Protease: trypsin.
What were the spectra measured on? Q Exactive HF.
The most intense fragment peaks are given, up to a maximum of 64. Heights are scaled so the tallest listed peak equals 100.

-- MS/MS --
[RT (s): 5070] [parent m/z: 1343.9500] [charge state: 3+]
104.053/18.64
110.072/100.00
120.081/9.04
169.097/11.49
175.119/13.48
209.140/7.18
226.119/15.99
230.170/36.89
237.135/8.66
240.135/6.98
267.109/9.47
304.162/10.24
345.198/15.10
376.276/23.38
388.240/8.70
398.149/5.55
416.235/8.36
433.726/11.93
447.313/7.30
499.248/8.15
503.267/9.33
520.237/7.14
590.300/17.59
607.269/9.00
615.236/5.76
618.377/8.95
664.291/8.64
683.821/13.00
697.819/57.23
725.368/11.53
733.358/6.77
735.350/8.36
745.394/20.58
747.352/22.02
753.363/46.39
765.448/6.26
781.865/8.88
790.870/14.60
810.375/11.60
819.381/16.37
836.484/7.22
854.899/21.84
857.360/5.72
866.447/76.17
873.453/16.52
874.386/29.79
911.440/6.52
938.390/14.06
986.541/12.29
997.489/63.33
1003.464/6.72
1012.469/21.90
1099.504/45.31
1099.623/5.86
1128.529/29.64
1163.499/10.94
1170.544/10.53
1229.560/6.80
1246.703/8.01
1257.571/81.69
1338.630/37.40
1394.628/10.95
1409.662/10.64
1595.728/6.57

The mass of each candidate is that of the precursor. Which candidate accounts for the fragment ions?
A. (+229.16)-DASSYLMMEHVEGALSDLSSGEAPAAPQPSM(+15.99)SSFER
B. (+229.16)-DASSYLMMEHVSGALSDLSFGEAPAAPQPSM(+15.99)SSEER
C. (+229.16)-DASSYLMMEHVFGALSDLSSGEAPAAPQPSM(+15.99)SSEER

Answer: B ((+229.16)-DASSYLMMEHVSGALSDLSFGEAPAAPQPSM(+15.99)SSEER). Counting the matched b and y ions gives 15 for A, 23 for B and 18 for C.

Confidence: confident, 99%
Fragment matches: 110.072 (immonium H) | 1257.571 (b_9) | 866.447 (b_6) | 997.489 (b_7) | 697.819 (b_10²⁺) | 753.363 (b_5) | 1099.504 (y_10-CH4SO) | 1338.630 (y_13-CH4SO) | 230.170 (whole tag) | 874.386 (y_8-CH4SO) | 1128.529 (b_8) | 747.352 (b_11²⁺) | 1012.469 (b_17²⁺) | 854.899 (b_14²⁺) | 104.053 (immonium M) | 590.300 (b_4) | 819.381 (b_13²⁺) | 226.119 (int(PQ)) | 345.198 (b_1) | 790.870 (b_12²⁺) | 938.390 (y_8) | 175.119 (y_1) | 810.375 (b_13-H2O²⁺) | 725.368 (a_5) | 169.097 (int(AP)) | 1394.628 (b_10) | 1163.499 (y_10) | 1409.662 (y_14-CH4SO) | 1170.544 (y_11-CH4SO) | 304.162 (y_2) | 267.109 (int(EH)) | 503.267 (b_3) | 120.081 (immonium F) | 607.269 (y_5) | 781.865 (b_12-H2O²⁺) | 388.240 (a_2) | 237.135 (int(HV)) | 416.235 (b_2) | 735.350 (b_5-H2O) | 209.140 (int(HV-CO)) | 520.237 (y_4) | 240.135 (int(APA)) | 1003.464 (b_17-H2O²⁺) | 1595.728 (y_16-CH4SO) | 911.440 (b_15²⁺) | 398.149 (int(MEH))